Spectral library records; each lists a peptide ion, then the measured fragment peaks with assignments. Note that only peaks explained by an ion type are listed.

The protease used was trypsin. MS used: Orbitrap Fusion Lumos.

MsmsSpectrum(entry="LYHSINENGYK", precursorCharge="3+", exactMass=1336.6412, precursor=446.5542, Mz=np.array([102.055, 110.071, 129.102, 130.086, 136.076, 147.113, 225.099, 249.160, 273.134, 301.129, 310.181, 354.156, 367.197, 414.212, 464.215, 473.253, 481.238, 483.240, 501.248, 592.278, 593.265, 610.290, 724.332, 728.375, 907.424, 924.446, 1061.499]), rel=np.array([70, 999, 389, 308, 497, 449, 75, 71, 152, 533, 53, 117, 209, 164, 78, 93, 240, 89, 129, 56, 60, 56, 116, 82, 94, 124, 107]), label=["imm. E", "imm. H", "y1-H2O", "y1-NH3", "imm. Y", "y1", "internal HS", "a2", "internal YH-CO", "internal YH", "y2", "y6-NH3(2+)", "y3", "b3", "y4-NH3", "a4", "y4", "b4-H2O", "b4", "y5-H2O", "y5-NH3", "y5", "y6", "b6", "y8-NH3", "y8", "y9"])
How sure: very high, 99%

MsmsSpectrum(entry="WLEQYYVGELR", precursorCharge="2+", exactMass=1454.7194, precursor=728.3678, Mz=np.array([101.071, 136.075, 159.091, 175.118, 215.138, 240.098, 243.134, 258.108, 271.176, 272.175, 288.202, 292.128, 300.170, 371.191, 403.158, 411.205, 417.247, 421.169, 429.213, 455.190, 457.237, 474.266, 540.245, 573.333, 736.397, 899.459, 1009.511, 1010.497, 1027.517, 1138.551, 1156.560, 1269.647]), rel=np.array([22, 86, 335, 102, 33, 63, 34, 53, 29, 719, 193, 19, 211, 38, 64, 17, 16, 23, 87, 19, 27, 281, 43, 253, 481, 628, 35, 155, 473, 134, 999, 348]), label=["imm. Q", "imm. Y", "imm. W", "y1", "internal LE-CO", "internal EQ-H2O", "internal LE", "internal EQ", "y2-NH3", "a2", "y2", "internal QY", "b2", "internal LEQ", "internal EQY-H2O", "b3-H2O", "y3", "internal EQY", "b3", "internal QYY", "y4-NH3", "y4", "b4-NH3", "y5", "y6", "y7", "y8-H2O", "y8-NH3", "y8", "y9-H2O", "y9", "y10"])
How sure: very high, 99%

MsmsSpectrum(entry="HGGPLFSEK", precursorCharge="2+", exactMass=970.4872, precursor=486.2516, Mz=np.array([102.055, 110.071, 120.081, 129.102, 130.086, 147.113, 167.093, 195.087, 212.102, 234.099, 252.108, 258.144, 276.155, 325.186, 363.187, 434.251, 462.245, 492.248, 510.255, 591.302, 609.312, 678.335, 696.344, 720.387, 777.412, 797.393, 807.379, 816.422, 825.388, 834.435, 971.493]), rel=np.array([52, 875, 107, 267, 212, 318, 53, 239, 25, 31, 50, 81, 52, 32, 144, 70, 192, 24, 94, 39, 142, 83, 74, 41, 136, 42, 59, 23, 74, 530, 999]), label=["imm. E", "imm. H", "imm. F", "y1-H2O", "y1-NH3", "y1", "a2", "b2", "internal GGP", "b3-H2O", "b3", "y2-H2O", "y2", "internal GGPL", "y3", "a5", "b5", "y4-H2O", "y4", "b6-H2O", "b6", "b7-H2O", "b7", "y6", "y7", "a8", "b8-H2O", "y8-H2O", "b8", "y8", "parent"])
How sure: very high, 99%

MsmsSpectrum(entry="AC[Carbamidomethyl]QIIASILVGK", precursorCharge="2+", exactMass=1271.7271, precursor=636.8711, Mz=np.array([101.071, 129.102, 130.086, 133.043, 147.112, 157.134, 173.128, 185.128, 186.124, 201.121, 204.080, 204.134, 214.154, 232.075, 242.149, 254.149, 272.160, 289.096, 303.202, 314.207, 355.235, 360.133, 385.243, 402.181, 416.287, 445.224, 473.216, 529.369, 586.301, 616.401, 687.437, 800.523, 913.607, 1023.657, 1024.636, 1041.667]), rel=np.array([428, 95, 61, 53, 98, 48, 105, 60, 62, 100, 212, 343, 117, 691, 100, 100, 84, 218, 341, 77, 59, 796, 232, 104, 302, 65, 287, 118, 54, 384, 660, 999, 521, 220, 117, 370]), label=["imm. Q", "y1-H2O", "y1-NH3", "imm. C(cam)", "y1", "internal IA-CO", "internal SI-CO", "internal IA", "y2-H2O", "internal SI", "a2", "y2", "internal QI-CO", "b2", "internal QI", "internal IAS-H2O", "internal IAS", "internal C[Carbamidomethyl]Q", "y3", "internal SIL", "internal QII", "b3", "internal IIAS", "internal C[Carbamidomethyl]QI", "y4", "a4", "b4", "y5", "b5", "y6", "y7", "y8", "y9", "y10-H2O", "y10-NH3", "y10"])
How sure: very high, 99%

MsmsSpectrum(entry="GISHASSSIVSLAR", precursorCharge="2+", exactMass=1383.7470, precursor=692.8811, Mz=np.array([110.071, 143.118, 171.112, 175.119, 181.107, 185.165, 197.102, 209.103, 213.160, 225.098, 230.149, 258.144, 296.135, 367.208, 377.189, 395.202, 438.244, 446.270, 466.240, 545.337, 553.271, 658.424, 745.455, 832.483, 919.518, 972.551, 990.555, 1127.619, 1214.646]), rel=np.array([303, 194, 76, 160, 37, 273, 120, 93, 207, 242, 48, 48, 100, 134, 83, 112, 102, 59, 165, 64, 50, 57, 113, 212, 999, 39, 995, 341, 328]), label=["imm. H", "a2", "b2", "y1", "internal HA-CO", "internal IV-CO", "internal SH-CO", "internal HA", "internal IV", "internal SH", "a3", "b3", "internal SHA", "a4", "b4-H2O", "b4", "a5", "y4", "b5", "y5", "b6", "y6", "y7", "y8", "y9", "y10-H2O", "y10", "y11", "y12"])
How sure: very high, 99%